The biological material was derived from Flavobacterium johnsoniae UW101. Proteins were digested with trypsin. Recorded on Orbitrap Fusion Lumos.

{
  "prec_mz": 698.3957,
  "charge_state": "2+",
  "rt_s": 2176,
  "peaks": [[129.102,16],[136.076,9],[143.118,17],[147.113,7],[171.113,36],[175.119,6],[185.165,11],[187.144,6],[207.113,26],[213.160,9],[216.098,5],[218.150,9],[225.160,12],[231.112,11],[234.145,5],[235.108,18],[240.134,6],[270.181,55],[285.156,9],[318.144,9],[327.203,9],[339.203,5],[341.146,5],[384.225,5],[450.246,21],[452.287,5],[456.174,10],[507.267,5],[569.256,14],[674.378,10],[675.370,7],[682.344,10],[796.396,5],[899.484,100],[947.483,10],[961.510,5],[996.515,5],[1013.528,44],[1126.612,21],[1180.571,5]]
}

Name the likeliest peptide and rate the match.
GIVINPQDDLIAK
Match probability: 99%

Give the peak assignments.
147.113 = y1+, 218.150 = y2+, 674.378 = y6+, 899.484 = y8+, 450.246 = y8++, 1013.528 = y9+, 507.267 = y9++, 1126.612 = y10+, 171.113 = b2+, 270.181 = b3+, 129.102 = y1-H2O+, 143.118 = a2+, 185.165 = internal-IV-CO, 213.160 = internal-IV, 327.203 = internal-VIN, 341.146 = internal-PQD, 456.174 = internal-PQDD, 569.256 = internal-PQDDL, 682.344 = internal-PQDDLI

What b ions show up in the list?
b2 and b3.